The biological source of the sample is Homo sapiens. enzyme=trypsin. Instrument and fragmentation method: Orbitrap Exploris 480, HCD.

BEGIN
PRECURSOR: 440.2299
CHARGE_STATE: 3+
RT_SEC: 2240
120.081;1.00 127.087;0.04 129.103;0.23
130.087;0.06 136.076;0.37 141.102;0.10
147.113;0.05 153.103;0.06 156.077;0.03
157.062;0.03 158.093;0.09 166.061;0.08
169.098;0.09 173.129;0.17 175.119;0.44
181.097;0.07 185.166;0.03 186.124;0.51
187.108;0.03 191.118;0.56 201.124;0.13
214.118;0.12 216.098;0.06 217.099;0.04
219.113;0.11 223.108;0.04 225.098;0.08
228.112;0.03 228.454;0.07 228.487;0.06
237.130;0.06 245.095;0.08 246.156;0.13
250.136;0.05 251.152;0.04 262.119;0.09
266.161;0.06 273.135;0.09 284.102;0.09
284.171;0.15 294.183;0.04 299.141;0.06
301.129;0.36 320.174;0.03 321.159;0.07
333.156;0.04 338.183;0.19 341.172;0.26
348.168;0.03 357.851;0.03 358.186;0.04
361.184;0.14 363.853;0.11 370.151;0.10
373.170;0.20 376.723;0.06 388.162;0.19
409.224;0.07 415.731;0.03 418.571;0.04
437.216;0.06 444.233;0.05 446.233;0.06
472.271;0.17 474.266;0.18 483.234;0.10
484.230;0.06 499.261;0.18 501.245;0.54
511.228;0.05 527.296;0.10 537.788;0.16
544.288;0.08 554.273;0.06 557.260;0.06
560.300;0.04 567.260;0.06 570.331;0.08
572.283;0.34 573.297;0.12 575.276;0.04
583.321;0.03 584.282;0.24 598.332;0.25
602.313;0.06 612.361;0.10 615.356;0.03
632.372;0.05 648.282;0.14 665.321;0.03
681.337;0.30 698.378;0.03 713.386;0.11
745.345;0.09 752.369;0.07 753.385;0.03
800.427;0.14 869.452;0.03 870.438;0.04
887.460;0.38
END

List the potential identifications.
AFNVSSTLSQHK
Estimated confidence: high

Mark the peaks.
120.081 imm F | 129.103 y1-H2O | 130.087 y1-NH3 | 147.113 y1 | 191.118 a2 | 219.113 b2 | 250.136 y4++ | 266.161 y2-H2O | 284.171 y2 | 333.156 b3 | 361.184 int. FNV | 444.233 y8++ | 499.261 y4 | 501.245 b5-H2O | 800.427 y7 | 869.452 y8-H2O | 870.438 y8-NH3 | 887.460 y8

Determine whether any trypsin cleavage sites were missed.
No.

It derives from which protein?
Zinc finger protein 724 (ZNF724, A8MTY0), residues 206 to 217.